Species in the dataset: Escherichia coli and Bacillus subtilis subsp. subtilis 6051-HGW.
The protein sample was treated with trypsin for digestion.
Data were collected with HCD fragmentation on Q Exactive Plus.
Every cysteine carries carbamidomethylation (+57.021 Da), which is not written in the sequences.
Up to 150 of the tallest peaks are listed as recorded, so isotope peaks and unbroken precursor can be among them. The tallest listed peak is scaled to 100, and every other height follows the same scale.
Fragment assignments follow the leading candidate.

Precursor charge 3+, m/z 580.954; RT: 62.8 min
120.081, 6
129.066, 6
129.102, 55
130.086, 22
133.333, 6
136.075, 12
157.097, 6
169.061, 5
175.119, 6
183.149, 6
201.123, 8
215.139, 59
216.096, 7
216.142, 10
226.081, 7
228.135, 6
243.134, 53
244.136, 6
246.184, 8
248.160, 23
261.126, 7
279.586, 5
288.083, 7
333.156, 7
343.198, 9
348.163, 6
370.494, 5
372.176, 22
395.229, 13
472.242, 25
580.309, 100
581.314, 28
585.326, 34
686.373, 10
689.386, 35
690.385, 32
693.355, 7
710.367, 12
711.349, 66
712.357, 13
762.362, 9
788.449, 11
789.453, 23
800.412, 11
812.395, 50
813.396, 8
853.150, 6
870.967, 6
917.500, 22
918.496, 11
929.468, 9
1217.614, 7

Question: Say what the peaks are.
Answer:
248.160 y2 +TK
395.229 y3 +F
711.349 y6 +MGQ
812.395 y7 +T
343.198 b3 +KVD
472.242 b4 +E
585.326 b5 +I
686.373 b6 +T
800.412 b7 +N
929.468 b8 +E
129.102 y1-H2O
130.086 y1-NH3
333.156 internal GQF
120.081 imm F
712.357 y6 M+1
813.396 y7 M+1

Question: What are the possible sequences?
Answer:
1) KVDEITNETMGQFTK, secure

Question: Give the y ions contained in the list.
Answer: y2, y3, y6 and y7.